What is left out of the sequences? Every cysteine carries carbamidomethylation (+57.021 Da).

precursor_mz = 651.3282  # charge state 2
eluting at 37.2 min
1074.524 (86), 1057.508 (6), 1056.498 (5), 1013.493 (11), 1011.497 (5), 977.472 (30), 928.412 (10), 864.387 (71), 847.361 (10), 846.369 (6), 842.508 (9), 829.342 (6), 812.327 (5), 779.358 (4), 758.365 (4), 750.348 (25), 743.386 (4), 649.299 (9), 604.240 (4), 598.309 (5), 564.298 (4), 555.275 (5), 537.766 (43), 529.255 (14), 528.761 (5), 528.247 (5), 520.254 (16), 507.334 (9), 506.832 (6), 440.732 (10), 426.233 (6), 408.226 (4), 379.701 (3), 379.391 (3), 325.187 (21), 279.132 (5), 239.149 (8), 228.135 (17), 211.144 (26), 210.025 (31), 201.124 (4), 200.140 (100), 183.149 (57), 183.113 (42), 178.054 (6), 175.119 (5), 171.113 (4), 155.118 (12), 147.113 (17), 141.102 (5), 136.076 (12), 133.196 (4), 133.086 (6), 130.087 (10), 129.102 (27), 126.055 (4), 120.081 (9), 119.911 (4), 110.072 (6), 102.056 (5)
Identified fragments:
a2	200.140
y9	1074.524
y7	864.387
int(LP-CO)	183.149
y9 2+	537.766
y8	977.472
y1-H2O	129.102
int(LP)	211.144
y6	750.348
b3	325.187
y1	147.113
b2	228.135
y4	520.254
y9-NH3 2+	529.255
y1-NH3	130.087
y7-NH3	847.361
y5	649.299
y9-NH3	1057.508
int(PLNT)	426.233
y9-H2O 2+	528.761
int(PLNTE)	555.275
immonium E	102.056
Putative IDs: {"NLPLNTECNVK": 0.99}
Modifications: only the fixed ones
Monoisotopic mass: 1300.6445 Da
Bonds covered: 7 of 10

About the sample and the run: enzyme=trypsin. Mass spectrometer: Q Exactive. Fragmentation method: HCD.